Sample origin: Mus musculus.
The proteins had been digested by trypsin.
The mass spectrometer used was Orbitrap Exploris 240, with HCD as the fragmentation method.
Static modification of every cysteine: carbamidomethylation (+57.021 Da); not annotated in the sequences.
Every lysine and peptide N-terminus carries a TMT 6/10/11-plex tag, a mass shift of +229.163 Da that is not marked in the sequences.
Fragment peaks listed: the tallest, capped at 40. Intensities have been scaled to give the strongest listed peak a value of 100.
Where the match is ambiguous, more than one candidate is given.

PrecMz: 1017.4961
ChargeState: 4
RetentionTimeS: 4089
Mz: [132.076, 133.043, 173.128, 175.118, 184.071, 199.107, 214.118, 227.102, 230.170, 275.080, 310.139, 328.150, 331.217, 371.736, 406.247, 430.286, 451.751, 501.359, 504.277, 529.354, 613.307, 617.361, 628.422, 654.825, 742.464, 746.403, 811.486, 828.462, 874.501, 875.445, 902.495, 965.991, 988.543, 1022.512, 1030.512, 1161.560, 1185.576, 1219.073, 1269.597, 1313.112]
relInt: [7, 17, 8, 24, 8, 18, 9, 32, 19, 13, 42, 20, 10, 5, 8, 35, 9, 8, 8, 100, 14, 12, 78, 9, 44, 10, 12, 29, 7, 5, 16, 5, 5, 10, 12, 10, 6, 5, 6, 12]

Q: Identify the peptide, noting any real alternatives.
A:
1. TVVVNCNPETVSTDFDECDKLYFEELSLER [0.99]

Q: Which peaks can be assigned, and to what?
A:
175.118	y1
504.277	y4
617.361	y5
746.403	y6
875.445	y7
1022.512	y8
1185.576	y9
828.462	y11++
965.991	y13++
1030.512	y14++
1161.560	y16++
1219.073	y17++
1269.597	y18++
1313.112	y19++
331.217	b1
430.286	b2
529.354	b3
628.422	b4
742.464	b5
902.495	b6
501.359	a3
874.501	a6
199.107	internal PE-CO
214.118	internal VN
227.102	internal PE
275.080	internal NC
310.139	internal PET-H2O
328.150	internal PET
133.043	immonium C(cam)
230.170	tag ion

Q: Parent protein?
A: Carbamoyl-phosphate synthase [ammonia], mitochondrial (Cps1, Q8C196), residues 1010 to 1039.

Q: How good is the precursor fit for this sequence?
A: The calculated m/z comes out at 1017.4971, for an error of -1.0 ppm.

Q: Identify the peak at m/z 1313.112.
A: m/z 1313.112 corresponds to y19++, i.e. the last 19 residues (STDFDECDKLYFEELSLER), charge 2+.

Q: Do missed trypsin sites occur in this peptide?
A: 1 found, after K20.